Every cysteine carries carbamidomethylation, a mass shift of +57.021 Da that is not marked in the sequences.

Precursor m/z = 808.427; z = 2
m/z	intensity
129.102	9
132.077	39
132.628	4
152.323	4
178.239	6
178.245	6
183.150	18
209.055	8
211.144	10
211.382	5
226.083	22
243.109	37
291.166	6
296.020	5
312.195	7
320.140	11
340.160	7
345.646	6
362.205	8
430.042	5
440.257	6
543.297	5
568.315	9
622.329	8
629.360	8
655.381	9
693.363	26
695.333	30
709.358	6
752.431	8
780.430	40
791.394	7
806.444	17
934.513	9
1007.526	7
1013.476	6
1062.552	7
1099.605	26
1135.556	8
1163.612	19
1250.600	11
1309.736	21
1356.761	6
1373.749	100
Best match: NQPLTQQIALM[Oxidation]ASGK [99%]
PTMs: oxidation on M11 | Calculated mass: 1614.8399 Da | Explained intensity: 51% | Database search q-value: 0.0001 | Precursor neutral mass: 1614.839 Da
Assigned peaks:
y13 1373.749
b2 243.109
y7 693.363
b2-NH3 226.083
y11 1163.612
int(PL-CO) 183.150
y8 806.444
int(PL) 211.144
y9 934.513
y1-H2O 129.102
y6 622.329
y4 362.205
y7-CH4SO 629.360
b3 340.160
int(PLT) 312.195
y10 1062.552
y3 291.166

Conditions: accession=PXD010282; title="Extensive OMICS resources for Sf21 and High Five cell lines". Species listed for the study: Spodoptera frugiperda and Trichoplusia ni. Sample conditions: strain: High Five; material: cells; extract: tryptic peptides, high pH reversed-phase prefractionated; method: MaxQuant Andromeda peak list, HCD FTMS. Digestion was done with trypsin. Peaks come from MaxQuant's processed lists, in which most multiply charged fragments are given as 1+.